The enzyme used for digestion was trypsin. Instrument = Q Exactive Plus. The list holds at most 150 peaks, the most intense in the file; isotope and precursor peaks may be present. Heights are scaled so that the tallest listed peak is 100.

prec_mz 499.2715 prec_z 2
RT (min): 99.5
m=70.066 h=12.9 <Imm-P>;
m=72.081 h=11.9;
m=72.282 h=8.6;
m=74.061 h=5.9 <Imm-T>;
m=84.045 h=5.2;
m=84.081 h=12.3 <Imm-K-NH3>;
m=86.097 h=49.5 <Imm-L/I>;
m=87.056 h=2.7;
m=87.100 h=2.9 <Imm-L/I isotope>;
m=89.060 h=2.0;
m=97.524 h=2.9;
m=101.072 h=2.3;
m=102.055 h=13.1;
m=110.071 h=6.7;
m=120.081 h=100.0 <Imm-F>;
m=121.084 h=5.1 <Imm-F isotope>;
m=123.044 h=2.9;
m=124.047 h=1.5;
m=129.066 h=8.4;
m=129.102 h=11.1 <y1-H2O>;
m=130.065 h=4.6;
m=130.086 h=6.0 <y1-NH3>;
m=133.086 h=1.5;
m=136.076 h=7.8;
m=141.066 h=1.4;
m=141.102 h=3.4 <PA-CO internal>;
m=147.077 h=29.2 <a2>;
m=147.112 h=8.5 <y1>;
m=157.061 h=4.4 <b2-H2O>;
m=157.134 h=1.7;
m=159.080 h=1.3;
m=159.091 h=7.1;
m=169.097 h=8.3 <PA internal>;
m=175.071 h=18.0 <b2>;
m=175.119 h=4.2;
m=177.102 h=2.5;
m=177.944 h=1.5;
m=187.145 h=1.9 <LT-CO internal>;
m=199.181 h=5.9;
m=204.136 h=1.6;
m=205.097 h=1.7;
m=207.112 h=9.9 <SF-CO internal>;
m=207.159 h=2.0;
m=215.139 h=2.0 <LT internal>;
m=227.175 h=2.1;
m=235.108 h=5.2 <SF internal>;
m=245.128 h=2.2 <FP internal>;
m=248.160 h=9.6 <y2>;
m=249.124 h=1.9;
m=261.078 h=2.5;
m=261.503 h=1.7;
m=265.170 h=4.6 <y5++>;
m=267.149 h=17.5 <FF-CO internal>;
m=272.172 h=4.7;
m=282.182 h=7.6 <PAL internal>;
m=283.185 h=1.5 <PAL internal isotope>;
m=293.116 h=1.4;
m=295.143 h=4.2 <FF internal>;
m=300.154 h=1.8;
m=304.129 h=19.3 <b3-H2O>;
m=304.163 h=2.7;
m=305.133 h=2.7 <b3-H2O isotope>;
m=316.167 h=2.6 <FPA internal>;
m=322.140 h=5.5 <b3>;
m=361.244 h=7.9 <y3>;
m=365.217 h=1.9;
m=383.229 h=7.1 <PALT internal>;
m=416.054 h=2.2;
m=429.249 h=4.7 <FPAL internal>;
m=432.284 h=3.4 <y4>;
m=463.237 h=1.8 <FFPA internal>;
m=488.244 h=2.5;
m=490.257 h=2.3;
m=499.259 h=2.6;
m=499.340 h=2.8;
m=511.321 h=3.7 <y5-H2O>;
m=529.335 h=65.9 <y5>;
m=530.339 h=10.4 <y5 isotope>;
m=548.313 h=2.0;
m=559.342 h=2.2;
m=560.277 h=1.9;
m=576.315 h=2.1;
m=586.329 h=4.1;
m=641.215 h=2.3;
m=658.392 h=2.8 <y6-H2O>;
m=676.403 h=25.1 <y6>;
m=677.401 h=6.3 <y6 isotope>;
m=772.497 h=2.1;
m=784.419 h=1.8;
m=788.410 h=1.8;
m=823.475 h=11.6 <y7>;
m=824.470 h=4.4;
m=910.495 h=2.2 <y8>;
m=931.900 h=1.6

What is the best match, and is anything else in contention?
SSFFPALTK
ID confidence: confident
Not ruled out: none in contention

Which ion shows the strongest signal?
mz=120.081; ion=Imm-F; description=the immonium ion of phenylalanine